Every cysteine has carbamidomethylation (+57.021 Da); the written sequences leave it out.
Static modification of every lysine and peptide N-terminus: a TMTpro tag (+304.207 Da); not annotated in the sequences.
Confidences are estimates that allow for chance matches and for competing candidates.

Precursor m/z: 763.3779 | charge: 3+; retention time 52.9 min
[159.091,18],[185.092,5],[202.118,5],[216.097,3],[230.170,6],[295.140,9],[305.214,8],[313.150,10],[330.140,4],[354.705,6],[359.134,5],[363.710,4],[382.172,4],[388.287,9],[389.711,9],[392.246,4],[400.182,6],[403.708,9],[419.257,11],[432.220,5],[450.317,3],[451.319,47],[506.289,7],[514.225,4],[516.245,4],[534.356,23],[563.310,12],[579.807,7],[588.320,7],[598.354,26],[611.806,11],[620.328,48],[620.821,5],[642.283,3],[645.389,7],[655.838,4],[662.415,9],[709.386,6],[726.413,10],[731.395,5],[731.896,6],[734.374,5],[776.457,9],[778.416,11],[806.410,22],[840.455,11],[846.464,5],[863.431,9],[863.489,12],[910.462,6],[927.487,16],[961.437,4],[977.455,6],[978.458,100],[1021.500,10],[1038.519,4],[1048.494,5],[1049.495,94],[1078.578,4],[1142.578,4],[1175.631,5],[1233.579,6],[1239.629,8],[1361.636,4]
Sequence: NSGGWGDAPSQSNQM[+15.9949]K, probability 99%
Modifications: oxidation on M15 | Monoisotopic mass: 2287.1148 Da | Explained intensity: 84% | Cleavages seen: 15 of 15 | Stretches of unproven order: none
Identified fragments: 451.32: y1, 598.35: y2, 726.41: y3, 363.71: y3²⁺, 840.46: y4, 927.49: y5, 1142.58: y7, 1239.63: y8, 655.84: y9²⁺, 419.26: b1, 506.29: b2, 563.31: b3, 620.33: b4, 806.41: b5, 863.43: b6, 978.46: b7, 1049.50: b8, 1233.58: b10, 1361.64: b11, 534.36: y2-CH4SO, 662.42: y3-CH4SO, 709.39: y3-NH3, 776.46: y4-CH4SO, 863.49: y5-CH4SO, 910.46: y5-NH3, 1038.52: y6-NH3, 1078.58: y7-CH4SO, 1175.63: y8-CH4SO, 611.81: y8-NH3²⁺, 961.44: b7-NH3, 778.42: a5, 1021.50: a8, 185.09: internal-PS, 216.10: internal-SQ, 295.14: internal-PSQ-H2O, 313.15: internal-PSQ, 330.14: internal-QSN, 359.13: internal-WGD, 400.18: internal-PSQS, 514.23: internal-PSQSN, 642.28: internal-PSQSNQ, 159.09: immonium W, 305.21: intact tag

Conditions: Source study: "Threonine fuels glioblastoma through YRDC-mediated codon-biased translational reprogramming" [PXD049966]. This sample is of Homo sapiens origin. Experimental condition: strain: GSC456; material: glioblastoma stem cells; health: glioblastoma; fraction: 04. The proteins underwent trypsin digestion. Acquisition details: instrument Orbitrap Fusion Lumos, fragmentation HCD.